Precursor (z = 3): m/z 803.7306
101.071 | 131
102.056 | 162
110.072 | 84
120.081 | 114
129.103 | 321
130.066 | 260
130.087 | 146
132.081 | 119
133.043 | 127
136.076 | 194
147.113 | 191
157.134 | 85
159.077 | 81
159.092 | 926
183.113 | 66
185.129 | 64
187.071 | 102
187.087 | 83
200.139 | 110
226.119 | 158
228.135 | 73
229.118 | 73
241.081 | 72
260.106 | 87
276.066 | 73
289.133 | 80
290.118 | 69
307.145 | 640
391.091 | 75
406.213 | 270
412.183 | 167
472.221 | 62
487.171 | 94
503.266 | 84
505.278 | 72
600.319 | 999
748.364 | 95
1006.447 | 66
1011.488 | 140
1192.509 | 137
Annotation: 147.113 -> y1, 307.145 -> y2, 406.213 -> y3, 503.266 -> y4, 600.319 -> y5, 1011.488 -> y9, 129.103 -> y1-H2O, 130.087 -> y1-NH3, 289.133 -> y2-H2O, 290.118 -> y2-NH3, 412.183 -> PQAD internal, 101.071 -> imm(Q), 102.056 -> imm(E), 133.043 -> imm(C(cam))
ID: MAQDVNLDLVEVAPQADPPVC[+57.0215]K 90%
Chemical formula: C103H169N27O35S2 | Precursor error: -0.7 ppm | Matched intensity: 51% | Observed mass: 2408.170 Da | Order not fixed by the main ion series: M1-A13, P14-D17

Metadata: The proteins had been digested by trypsin. Recorded on Q Exactive.